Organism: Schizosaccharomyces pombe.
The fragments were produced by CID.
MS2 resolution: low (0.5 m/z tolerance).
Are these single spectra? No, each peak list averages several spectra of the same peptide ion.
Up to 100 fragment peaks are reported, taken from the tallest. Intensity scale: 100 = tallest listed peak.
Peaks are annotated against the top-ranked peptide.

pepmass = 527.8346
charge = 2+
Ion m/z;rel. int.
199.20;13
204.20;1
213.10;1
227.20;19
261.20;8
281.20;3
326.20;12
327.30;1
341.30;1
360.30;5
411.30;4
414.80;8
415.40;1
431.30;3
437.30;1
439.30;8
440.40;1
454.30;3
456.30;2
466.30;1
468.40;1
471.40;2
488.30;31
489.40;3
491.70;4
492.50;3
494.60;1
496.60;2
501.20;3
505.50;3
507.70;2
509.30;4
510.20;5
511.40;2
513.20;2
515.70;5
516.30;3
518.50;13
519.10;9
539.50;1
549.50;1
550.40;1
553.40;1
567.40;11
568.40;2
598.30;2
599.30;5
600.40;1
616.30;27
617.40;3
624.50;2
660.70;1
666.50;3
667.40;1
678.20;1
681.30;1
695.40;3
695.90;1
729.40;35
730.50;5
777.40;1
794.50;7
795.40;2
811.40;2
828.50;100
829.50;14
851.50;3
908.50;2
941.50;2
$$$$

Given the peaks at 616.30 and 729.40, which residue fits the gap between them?
The gap comes to 113.10. The residue that fits is leucine or isoleucine (L/I), residue mass 113.08.

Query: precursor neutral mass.
In daltons, 1053.655, from (m/z − 1.00728) × 2.

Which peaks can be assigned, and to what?
y3 +GGK at 261.20 | y4 +V at 360.30 | y5 +A at 431.30 | y6 +G at 488.30 | y7 +Q at 616.30 | y8 +L at 729.40 | y9 +V at 828.50 | y9++ at 414.80 | b2 +II at 227.20 | b3 +V at 326.20 | b4 +L at 439.30 | b5 +Q at 567.40 | b6 +G at 624.50 | b7 +A at 695.40 | b8 +V at 794.50 | b9 +G at 851.50 | y7-NH3 at 599.30 | y9-NH3 at 811.40 | a2 at 199.20 | a4 at 411.30 | precursor-H2O++ at 518.50 | b4 isotope at 440.40 | y6 isotope at 489.40 | b5 isotope at 568.40 | y7-NH3 isotope at 600.40 | y7 isotope at 617.40 | y8 isotope at 730.50 | b8 isotope at 795.40 | y9 isotope at 829.50

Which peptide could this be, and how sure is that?
IIVLQGAVGGK
Estimated probability: 99%

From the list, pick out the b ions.
b2, b3, b4, b5, b6, b7, b8 and b9.

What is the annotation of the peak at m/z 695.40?
The signal at m/z 695.40 corresponds to b7, namely the first 7 residues (IIVLQGA), charge 1+.

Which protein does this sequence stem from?
Pyruvate kinase (pyk1, Q10208), residues 487 to 497.

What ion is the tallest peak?
The ion y9 gives the peak at m/z 828.50; it corresponds to the last 9 residues (VLQGAVGGK), charge 1+.